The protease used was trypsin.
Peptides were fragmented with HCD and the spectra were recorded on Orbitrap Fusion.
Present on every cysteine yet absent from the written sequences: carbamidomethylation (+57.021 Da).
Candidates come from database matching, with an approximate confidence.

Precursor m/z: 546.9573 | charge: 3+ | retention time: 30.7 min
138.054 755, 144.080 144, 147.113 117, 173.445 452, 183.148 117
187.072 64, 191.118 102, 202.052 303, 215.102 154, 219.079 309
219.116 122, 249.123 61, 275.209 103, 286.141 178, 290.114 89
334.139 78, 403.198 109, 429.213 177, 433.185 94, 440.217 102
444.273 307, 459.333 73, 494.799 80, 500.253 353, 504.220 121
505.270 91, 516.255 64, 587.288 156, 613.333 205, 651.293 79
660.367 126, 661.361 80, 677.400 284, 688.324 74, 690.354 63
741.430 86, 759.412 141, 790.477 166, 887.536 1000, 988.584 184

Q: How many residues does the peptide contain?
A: 14 residues long.

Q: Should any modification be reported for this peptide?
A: Yes. Reportable: oxidation on M2 and dioxidation on W10.

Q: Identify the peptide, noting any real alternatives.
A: AM[Oxidation]VDAFTPIW[Dioxidation]ALKK
ID confidence: 90%

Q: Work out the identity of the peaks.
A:
mz,ion
887.536,y7
500.253,PIW[Dioxidation]A internal
219.079,b2
444.273,y7(2+)
677.400,y5
613.333,PIW[Dioxidation]AL internal
988.584,y8
286.141,VDA internal
429.213,PIW[Dioxidation] internal
790.477,y6
587.288,b6-CH4SO
215.102,VD internal
660.367,y5-NH3
219.116,AF internal
504.220,b5
147.113,y1
403.198,IW[Dioxidation]A internal
275.209,y2
191.118,AF-CO internal
440.217,b5-CH4SO
290.114,W[Dioxidation]A internal
741.430,PIW[Dioxidation]ALK internal
661.361,y11(2+)
494.799,y8(2+)
651.293,b6
334.139,DAF internal
459.333,y4
187.072,DA internal
249.123,FT internal

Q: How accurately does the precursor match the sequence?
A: The calculated m/z equals 546.9568; accordingly, the error equals +0.8 ppm.